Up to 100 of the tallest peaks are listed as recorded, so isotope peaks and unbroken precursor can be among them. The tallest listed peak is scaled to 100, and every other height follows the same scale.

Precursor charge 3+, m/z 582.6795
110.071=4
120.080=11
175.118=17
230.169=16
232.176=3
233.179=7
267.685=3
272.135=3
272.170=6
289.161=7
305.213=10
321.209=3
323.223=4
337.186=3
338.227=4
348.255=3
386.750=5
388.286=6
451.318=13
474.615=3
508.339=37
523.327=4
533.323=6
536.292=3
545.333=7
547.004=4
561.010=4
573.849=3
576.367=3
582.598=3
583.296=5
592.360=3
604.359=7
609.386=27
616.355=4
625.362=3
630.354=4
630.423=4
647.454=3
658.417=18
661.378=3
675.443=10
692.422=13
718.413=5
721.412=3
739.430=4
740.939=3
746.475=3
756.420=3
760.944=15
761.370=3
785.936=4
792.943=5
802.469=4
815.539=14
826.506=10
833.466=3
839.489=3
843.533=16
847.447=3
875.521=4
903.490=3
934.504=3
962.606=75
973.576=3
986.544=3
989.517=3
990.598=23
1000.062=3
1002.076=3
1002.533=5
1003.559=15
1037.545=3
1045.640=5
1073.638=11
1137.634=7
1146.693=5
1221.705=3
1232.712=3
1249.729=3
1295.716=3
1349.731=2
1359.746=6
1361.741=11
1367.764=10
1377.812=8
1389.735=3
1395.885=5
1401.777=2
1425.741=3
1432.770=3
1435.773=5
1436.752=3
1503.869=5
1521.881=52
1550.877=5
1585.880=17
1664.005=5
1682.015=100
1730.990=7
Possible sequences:
* (+304.21)-RTIPAFM(+15.99)TGK(+304.21) [very strong, 99%]
Modifications: a TMTpro tag on the N-terminus, oxidation on M7 and a TMTpro tag on K10
Elemental formula: C66[13C]14H134N16[15N]4O20S
Calculated monoisotopic mass: 1745.0155 Da
Error: +0.7 ppm
Cleavages seen: 7 of 9
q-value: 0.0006
Protein match: V-type proton ATPase 116 kDa subunit a 4 (Atp6v0a4, Q920R6)
Observed mass: 1745.017 Da
Residues whose order the peaks leave open: R1-I3
Peak annotations: 120.080 -> imm(F); 305.213 -> tag ion; 338.227 -> b3(2+); 386.750 -> b4(2+); 451.318 -> y1; 508.339 -> y2; 536.292 -> y7(2+); 545.333 -> b2-17; 592.360 -> y3-17; 609.386 -> y3; 647.454 -> a3; 658.417 -> b3-17; 675.443 -> b3; 692.422 -> y4-64; 756.420 -> y4; 815.539 -> a5; 826.506 -> b5-17; 839.489 -> y5-64; 843.533 -> b5; 903.490 -> y5; 962.606 -> a6; 973.576 -> b6-17; 990.598 -> b6; 1073.638 -> b7-64; 1137.634 -> b7; 1221.705 -> y9-64

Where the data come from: The sample derives from Mus musculus. The sample: strain: C57BL/6J; genotype: wild type; mixed in run: ages 6, 15, 24 and 30 months. Enzyme used for proteolysis: trypsin. MS instrument: Orbitrap Fusion Lumos.